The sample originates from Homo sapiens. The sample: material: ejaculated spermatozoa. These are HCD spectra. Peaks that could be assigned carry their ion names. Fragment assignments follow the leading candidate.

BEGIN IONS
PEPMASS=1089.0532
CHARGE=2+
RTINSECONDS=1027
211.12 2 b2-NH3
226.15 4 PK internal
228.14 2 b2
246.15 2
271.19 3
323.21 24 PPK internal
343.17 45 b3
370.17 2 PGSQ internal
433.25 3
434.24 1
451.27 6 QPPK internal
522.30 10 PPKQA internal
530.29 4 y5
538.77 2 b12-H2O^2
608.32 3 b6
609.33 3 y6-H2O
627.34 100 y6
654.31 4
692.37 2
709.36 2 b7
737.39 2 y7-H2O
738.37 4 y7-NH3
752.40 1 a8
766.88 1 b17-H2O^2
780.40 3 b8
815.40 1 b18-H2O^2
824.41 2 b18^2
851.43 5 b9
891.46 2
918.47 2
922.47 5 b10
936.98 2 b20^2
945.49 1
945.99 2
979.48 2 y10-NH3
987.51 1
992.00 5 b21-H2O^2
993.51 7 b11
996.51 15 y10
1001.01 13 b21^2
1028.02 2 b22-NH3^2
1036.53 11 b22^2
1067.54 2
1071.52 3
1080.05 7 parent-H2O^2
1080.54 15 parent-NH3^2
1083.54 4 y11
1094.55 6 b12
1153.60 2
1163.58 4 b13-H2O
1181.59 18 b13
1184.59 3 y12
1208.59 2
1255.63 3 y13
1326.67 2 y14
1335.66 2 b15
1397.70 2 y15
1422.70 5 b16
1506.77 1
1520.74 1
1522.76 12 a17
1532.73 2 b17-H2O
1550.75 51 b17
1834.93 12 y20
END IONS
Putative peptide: ARDPPATAAAATSPGSQPPKQAS
Est. probability: 99%
Calculated monoisotopic mass: 2176.0873 Da
Share of listed intensity explained: 93%
Source protein: Mitochondrial pyruvate carrier 1-like protein (MPC1L, P0DKB6)
Residues: 114-136
Organism: Homo sapiens
Neutral mass: 2176.092 Da